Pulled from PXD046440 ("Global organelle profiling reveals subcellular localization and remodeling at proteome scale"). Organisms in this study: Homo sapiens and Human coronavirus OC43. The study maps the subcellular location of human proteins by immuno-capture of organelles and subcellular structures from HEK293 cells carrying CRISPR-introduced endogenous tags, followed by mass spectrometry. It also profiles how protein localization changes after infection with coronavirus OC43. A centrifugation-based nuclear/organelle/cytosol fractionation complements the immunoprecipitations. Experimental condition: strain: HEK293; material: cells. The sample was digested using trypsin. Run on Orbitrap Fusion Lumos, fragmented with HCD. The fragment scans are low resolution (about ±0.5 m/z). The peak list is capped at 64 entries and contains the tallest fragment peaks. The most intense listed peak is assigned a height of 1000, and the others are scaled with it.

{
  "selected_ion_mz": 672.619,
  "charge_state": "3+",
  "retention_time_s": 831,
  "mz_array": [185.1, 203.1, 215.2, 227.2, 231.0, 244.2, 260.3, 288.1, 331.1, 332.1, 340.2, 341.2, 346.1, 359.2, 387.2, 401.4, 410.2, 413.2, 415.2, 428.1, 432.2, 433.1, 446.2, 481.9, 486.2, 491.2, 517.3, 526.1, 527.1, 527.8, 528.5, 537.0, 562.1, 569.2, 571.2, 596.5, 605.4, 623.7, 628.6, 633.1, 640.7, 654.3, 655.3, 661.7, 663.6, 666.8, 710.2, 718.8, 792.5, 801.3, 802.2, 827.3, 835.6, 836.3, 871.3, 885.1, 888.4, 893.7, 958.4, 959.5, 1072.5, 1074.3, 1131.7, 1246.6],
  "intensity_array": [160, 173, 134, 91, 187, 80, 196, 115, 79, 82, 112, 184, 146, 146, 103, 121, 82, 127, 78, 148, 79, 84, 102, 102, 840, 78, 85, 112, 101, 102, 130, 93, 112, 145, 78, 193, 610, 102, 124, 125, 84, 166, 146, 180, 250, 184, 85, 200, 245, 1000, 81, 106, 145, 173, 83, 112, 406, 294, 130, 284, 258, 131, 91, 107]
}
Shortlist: {"DDDSFNLHNSNSTHQER": "99%"}
Modifications: none
Formula: C80H118N28O34
Share of listed intensity explained: 31%
Bond coverage: 11 of 16
Protein's organism: Homo sapiens
Order not shown by the fragments: N11-T13, Q15-R17
Assignments:
203.1 → a2
231.0 → b2
346.1 → b3
432.2 → y3
433.1 → b4
537.0 → y9 2+
562.1 → b5-H2O
569.2 → y4
605.4 → y10 2+
661.7 → y11 2+
666.8 → parent-H2O 3+
718.8 → y12 2+
792.5 → y13 2+
836.3 → y14 2+
871.3 → y7
893.7 → y15 2+
958.4 → y8
1072.5 → y9